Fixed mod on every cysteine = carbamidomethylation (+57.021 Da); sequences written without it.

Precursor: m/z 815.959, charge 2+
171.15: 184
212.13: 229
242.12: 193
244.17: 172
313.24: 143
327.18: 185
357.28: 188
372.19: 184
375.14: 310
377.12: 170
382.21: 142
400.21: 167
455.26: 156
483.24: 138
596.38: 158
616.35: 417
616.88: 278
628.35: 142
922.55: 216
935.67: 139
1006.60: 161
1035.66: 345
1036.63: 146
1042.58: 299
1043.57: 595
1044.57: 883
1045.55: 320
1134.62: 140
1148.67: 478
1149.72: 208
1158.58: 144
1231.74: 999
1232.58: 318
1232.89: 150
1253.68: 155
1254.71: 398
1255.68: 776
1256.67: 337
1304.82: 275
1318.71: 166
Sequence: TPQGVIIFTTSEPIK
Confidence: 0.90
Other candidates: none found
Calculated mass: 1629.8978 Da | Explained intensity: 24% | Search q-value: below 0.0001 | Measured neutral mass: 1629.903 Da
Peaks accounted for:
171.15: 184 "a(2)"
212.13: 229 "unassigned"
242.12: 193 "unassigned"
244.17: 172 "unassigned"
313.24: 143 "unassigned"
327.18: 185 "b(3)"
357.28: 188 "y(3)"
372.19: 184 "unassigned"
375.14: 310 "unassigned"
377.12: 170 "unassigned"
382.21: 142 "unassigned"
400.21: 167 "unassigned"
455.26: 156 "a(5)"
483.24: 138 "b(5)"
596.38: 158 "b(6)"
616.35: 417 "unassigned"
616.88: 278 "unassigned"
628.35: 142 "unassigned"
922.55: 216 "y(8)"
935.67: 139 "unassigned"
1006.60: 161 "unassigned"
1035.66: 345 "y(9)"
1036.63: 146 "y(9) iso1"
1042.58: 299 "unassigned"
1043.57: 595 "unassigned"
1044.57: 883 "unassigned"
1045.55: 320 "unassigned"
1134.62: 140 "unassigned"
1148.67: 478 "y(10)"
1149.72: 208 "y(10) iso1"
1158.58: 144 "unassigned"
1231.74: 999 "unassigned"
1232.58: 318 "unassigned"
1232.89: 150 "unassigned"
1253.68: 155 "unassigned"
1254.71: 398 "unassigned"
1255.68: 776 "unassigned"
1256.67: 337 "unassigned"
1304.82: 275 "y(12)"
1318.71: 166 "unassigned"

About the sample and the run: Taxon: Nitrosopumilus maritimus SCM1. Experimental condition: strain: SCM1; material: whole cells; medium: trace metal clean medium with 1 mM ammonia. Protein cleavage by trypsin. MS used: Orbitrap Fusion. Fragment masses are of low resolution, good to about 0.5 m/z.